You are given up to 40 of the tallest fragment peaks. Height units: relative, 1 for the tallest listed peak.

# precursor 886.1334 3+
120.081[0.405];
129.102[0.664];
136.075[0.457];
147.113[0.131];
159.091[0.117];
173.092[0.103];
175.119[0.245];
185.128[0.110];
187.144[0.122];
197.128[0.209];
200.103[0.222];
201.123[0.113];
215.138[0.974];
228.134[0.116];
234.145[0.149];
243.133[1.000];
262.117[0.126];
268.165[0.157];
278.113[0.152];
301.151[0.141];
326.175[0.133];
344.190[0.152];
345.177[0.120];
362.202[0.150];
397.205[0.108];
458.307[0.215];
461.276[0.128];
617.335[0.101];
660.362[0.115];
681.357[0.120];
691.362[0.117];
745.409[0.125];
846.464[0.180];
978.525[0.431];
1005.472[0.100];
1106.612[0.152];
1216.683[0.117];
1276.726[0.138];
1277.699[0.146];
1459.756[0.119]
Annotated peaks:
- 147.113: y1 +K
- 234.145: y2 +S
- 362.202: y3 +Q
- 461.276: y4 +V
- 681.357: y6 +GY
- 978.525: y9 +PSL
- 1106.612: y10 +K
- 1276.726: y12 +GI
- 243.133: b2 +IE
- 129.102: y1-18
- 344.190: y3-18
- 345.177: y3-17
- 173.092: y3-17(2+)
- 215.138: a2
- 200.103: int AQ
- 201.123: int SL
- 228.134: int VQ
- 301.151: int TAQ
- 120.081: imm. F
- 136.075: imm. Y
Interpretation: IELTAQYDFADLGIKPSLGYVQSK [probable, 90%]
Modifications: none; Monoisotopic mass: 2655.3796 Da; Matched intensity: 68%; Bond coverage: 9 of 23; Termini: one end was not made by the enzyme; Stretches of unproven order: I1-E2, L3-L12, G13-I14, P16-L18, G19-Y20

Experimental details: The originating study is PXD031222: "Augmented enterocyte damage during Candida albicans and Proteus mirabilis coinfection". Species in the dataset: Candida albicans and Proteus mirabilis HI4320. Sample conditions: strain: HI4320; medium: KBM cell culture medium; treatment: none (unconditioned medium); time: 5 h. The digestion used trypsin. MS instrument: Q Exactive HF.